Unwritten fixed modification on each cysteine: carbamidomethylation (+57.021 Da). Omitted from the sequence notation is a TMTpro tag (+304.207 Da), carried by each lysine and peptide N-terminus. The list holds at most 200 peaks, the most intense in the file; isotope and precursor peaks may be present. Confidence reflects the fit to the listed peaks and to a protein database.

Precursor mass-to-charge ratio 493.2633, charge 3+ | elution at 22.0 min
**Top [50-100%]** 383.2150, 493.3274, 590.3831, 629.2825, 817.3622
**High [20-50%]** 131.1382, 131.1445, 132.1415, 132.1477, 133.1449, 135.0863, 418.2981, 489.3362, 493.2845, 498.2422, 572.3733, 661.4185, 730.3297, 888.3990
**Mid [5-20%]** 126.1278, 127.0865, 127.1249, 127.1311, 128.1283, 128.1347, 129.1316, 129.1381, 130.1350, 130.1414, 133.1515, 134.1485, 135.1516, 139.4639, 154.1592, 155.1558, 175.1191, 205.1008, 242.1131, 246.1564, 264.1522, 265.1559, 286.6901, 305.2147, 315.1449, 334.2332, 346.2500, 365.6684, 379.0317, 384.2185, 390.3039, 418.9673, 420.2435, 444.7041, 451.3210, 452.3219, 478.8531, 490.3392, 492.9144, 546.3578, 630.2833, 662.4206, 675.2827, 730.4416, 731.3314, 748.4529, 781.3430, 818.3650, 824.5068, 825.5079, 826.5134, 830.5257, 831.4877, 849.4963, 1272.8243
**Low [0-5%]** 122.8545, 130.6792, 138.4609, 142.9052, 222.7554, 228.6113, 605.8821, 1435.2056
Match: LATASTMDHAR
Probability: 99%
Modifications: only the fixed ones
Formula: C55[13C]7H105N17[15N]2O20S
Precursor mass error: +0.1 ppm
Backbone bonds with an ion: 10 of 10
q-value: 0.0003
From protein: Myelin basic protein (Mbp, P04370)
Protein positions: 147-157
Neutral mass: 1476.768 Da
Stretches of unproven order: none
Ions assigned: 175.12 -> y1, 246.16 -> y2, 383.22 -> y3, 498.24 -> y4, 629.28 -> y5, 315.14 -> y5++, 730.33 -> y6, 365.67 -> y6++, 817.36 -> y7, 888.40 -> y8, 444.70 -> y8++, 418.30 -> b1, 489.34 -> b2, 590.38 -> b3, 661.42 -> b4, 748.45 -> b5, 849.50 -> b6, 572.37 -> b3-H2O, 730.44 -> b5-H2O, 831.49 -> b6-H2O, 390.30 -> a1, 305.21 -> intact tag, 126.13 -> reporter, 127.12 -> reporter, 127.13 -> reporter, 128.13 -> reporter, 128.13 -> reporter, 129.13 -> reporter, 129.14 -> reporter, 130.14 -> reporter, 130.14 -> reporter, 131.14 -> reporter, 131.14 -> reporter, 132.14 -> reporter, 132.15 -> reporter, 133.14 -> reporter, 133.15 -> reporter, 134.15 -> reporter, 135.15 -> reporter, 384.22 -> y3 13C, 490.34 -> b2 13C, 630.28 -> y5 13C, 662.42 -> b4 13C, 731.33 -> y6 13C, 818.37 -> y7 13C

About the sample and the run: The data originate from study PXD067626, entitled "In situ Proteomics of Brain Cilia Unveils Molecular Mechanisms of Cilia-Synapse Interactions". The sample was sourced from Mus musculus. Sample conditions: extract: streptavidin-enriched biotinylated proteins; fraction: fraction 5. The proteins were cleaved with trypsin. Fragmentation was carried out by HCD.